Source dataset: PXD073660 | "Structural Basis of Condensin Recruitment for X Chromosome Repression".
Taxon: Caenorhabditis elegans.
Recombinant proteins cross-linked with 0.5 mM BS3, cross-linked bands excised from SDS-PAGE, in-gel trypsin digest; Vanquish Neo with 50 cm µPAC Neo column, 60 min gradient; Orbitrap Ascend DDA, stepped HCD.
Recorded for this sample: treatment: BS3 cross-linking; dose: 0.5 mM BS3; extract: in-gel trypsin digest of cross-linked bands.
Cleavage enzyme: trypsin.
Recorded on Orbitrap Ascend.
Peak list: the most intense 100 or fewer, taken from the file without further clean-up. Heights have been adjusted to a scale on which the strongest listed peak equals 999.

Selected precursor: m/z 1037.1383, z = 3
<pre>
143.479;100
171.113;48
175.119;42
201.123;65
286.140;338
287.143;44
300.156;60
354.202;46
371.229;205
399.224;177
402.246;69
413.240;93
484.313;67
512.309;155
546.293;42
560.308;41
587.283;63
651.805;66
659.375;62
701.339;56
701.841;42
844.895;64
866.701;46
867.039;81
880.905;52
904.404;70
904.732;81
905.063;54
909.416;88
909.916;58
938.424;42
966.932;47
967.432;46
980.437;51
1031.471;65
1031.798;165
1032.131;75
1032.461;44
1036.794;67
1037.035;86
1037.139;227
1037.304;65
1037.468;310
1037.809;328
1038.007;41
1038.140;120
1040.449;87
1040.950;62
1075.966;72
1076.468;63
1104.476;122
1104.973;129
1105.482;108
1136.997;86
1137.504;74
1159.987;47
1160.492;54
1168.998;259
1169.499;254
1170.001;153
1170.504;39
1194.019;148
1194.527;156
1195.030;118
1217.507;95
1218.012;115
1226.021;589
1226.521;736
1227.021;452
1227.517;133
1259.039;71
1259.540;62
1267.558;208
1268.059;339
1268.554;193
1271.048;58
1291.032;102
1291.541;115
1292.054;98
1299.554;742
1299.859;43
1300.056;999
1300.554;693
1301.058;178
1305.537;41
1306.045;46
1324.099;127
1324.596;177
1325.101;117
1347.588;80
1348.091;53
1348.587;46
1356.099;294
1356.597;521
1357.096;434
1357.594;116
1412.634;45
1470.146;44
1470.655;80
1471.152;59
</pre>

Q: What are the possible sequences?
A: VADILFNEQM(+15.99)DETE(+57.02)VEERNEQDVQR
Conf.: 85%

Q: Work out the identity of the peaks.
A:
- 175.119: y(1)
- 402.246: y(3)
- 587.283: y(9)^2+
- 651.805: y(10)^2+
- 701.339: y(11)^2+
- 844.895: y(13)^2+
- 909.416: y(14)^2+
- 966.932: y(15)^2+
- 1040.449: y(16)^2+
- 1104.476: y(17)^2+
- 1168.998: y(18)^2+
- 1226.021: y(19)^2+
- 1299.554: y(20)^2+
- 1356.099: y(21)^2+
- 1412.634: y(22)^2+
- 1470.146: y(23)^2+
- 980.437: y(23)^3+
- 171.113: b(2)
- 286.140: b(3)
- 399.224: b(4)
- 512.309: b(5)
- 659.375: b(6)
- 1136.997: y(18)-CH4SO^2+
- 1194.019: y(19)-CH4SO^2+
- 1217.507: y(19)-NH3^2+
- 1267.558: y(20)-CH4SO^2+
- 1291.032: y(20)-NH3^2+
- 1324.099: y(21)-CH4SO^2+
- 1347.588: y(21)-NH3^2+
- 371.229: a(4)
- 484.313: a(5)
- 1031.471: prec-NH3^3+
- 1037.139: prec^3+
- 300.156: internal ADI
- 413.240: internal ADIL
- 287.143: b(3) 13C
- 701.841: y(11)^2+ 13C
- 909.916: y(14)^2+ 13C
- 967.432: y(15)^2+ 13C
- 1031.798: prec-NH3^3+ 13C
- 1032.131: prec-NH3^3+ 13C2
- 1032.461: prec-NH3^3+ 13C3
- 1037.468: prec^3+ 13C
- 1037.809: prec^3+ 13C2
- 1038.140: prec^3+ 13C3
- 1040.950: y(16)^2+ 13C
- 1104.973: y(17)^2+ 13C
- 1105.482: y(17)^2+ 13C2
- 1137.504: y(18)-CH4SO^2+ 13C
- 1169.499: y(18)^2+ 13C
- 1170.001: y(18)^2+ 13C2
- 1170.504: y(18)^2+ 13C3
- 1194.527: y(19)-CH4SO^2+ 13C
- 1195.030: y(19)-CH4SO^2+ 13C2
- 1218.012: y(19)-NH3^2+ 13C
- 1226.521: y(19)^2+ 13C
- 1227.021: y(19)^2+ 13C2
- 1227.517: y(19)^2+ 13C3
- 1268.059: y(20)-CH4SO^2+ 13C
- 1268.554: y(20)-CH4SO^2+ 13C2
- 1291.541: y(20)-NH3^2+ 13C
- 1292.054: y(20)-NH3^2+ 13C2
- 1300.056: y(20)^2+ 13C
- 1300.554: y(20)^2+ 13C2
- 1301.058: y(20)^2+ 13C3
- 1324.596: y(21)-CH4SO^2+ 13C
- 1325.101: y(21)-CH4SO^2+ 13C2
- 1348.091: y(21)-NH3^2+ 13C
- 1348.587: y(21)-NH3^2+ 13C2
- 1356.597: y(21)^2+ 13C
- 1357.096: y(21)^2+ 13C2
- 1357.594: y(21)^2+ 13C3
- 1470.655: y(23)^2+ 13C
- 1471.152: y(23)^2+ 13C2